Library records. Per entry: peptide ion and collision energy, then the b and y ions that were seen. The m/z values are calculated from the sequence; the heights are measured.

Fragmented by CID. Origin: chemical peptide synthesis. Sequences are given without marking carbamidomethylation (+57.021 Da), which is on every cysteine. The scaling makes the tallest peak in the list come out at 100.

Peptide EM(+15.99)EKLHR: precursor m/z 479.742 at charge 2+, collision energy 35
- 175.12=98 y1
- 277.09=39 b2
- 277.18=39 y4^2
- 312.18=32 y2
- 324.16=17 b5^2
- 392.69=67 b6^2
- 406.13=49 b3
- 415.22=100 y6^2
- 425.26=42 y3
- 534.22=13 b4
- 553.36=17 y4
- 647.31=26 b5
- 682.40=52 y5
- 784.37=58 b6
- 829.43=24 y6

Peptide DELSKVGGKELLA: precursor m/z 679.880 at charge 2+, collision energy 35
- 203.14=3 y2
- 245.08=4 b2
- 316.22=1 y3
- 344.21=1 y7^2
- 358.16=1 b3
- 365.19=1 b7^2
- 445.19=3 b4
- 445.27=3 y4
- 457.75=1 b9^2
- 457.79=1 y9^2
- 501.30=1 y10^2
- 522.27=5 b10^2
- 557.85=17 y11^2
- 573.29=5 b5
- 573.36=5 y5
- 578.81=36 b11^2
- 622.37=43 y12^2
- 630.38=1 y6
- 635.36=100 b12^2
- 672.36=1 b6
- 687.40=1 y7
- 729.38=1 b7
- 786.40=1 b8
- 786.47=1 y8
- 914.49=1 b9
- 914.57=1 y9
- 1001.60=1 y10
- 1043.54=4 b10
- 1114.68=2 y11
- 1156.62=16 b11
- 1243.73=1 y12
- 1269.70=1 b12

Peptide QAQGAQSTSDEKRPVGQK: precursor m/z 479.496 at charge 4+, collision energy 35
- 147.11=1 y1
- 200.10=2 b2
- 216.13=1 y4^2
- 271.51=2 y7^3
- 275.17=1 y2
- 314.52=2 y8^3
- 328.16=1 b3
- 332.19=1 y3
- 342.71=1 y6^2
- 381.88=2 y10^3
- 385.18=1 b4
- 406.76=8 y7^2
- 415.56=6 y11^3
- 431.26=1 y4
- 444.57=21 y12^3
- 456.22=3 b5
- 463.22=1 b13^3
- 471.28=100 y8^2
- 487.25=11 y13^3
- 528.31=5 y5
- 528.60=5 b15^3
- 528.79=5 y9^2
- 529.94=60 y15^3
- 547.60=1 b16^3
- 572.31=13 y10^2
- 572.63=13 y16^3
- 584.28=2 b6
- 590.29=5 b17^3
- 616.28=1 b12^2
- 622.83=15 y11^2
- 666.35=37 y12^2
- 671.31=1 b7
- 684.42=1 y6
- 730.38=5 y13^2
- 765.90=1 y14^2
- 792.39=1 b15^2
- 812.51=1 y7
- 858.44=1 y16^2
- 893.96=1 y17^2
- 974.42=1 b10
- 1103.46=1 b11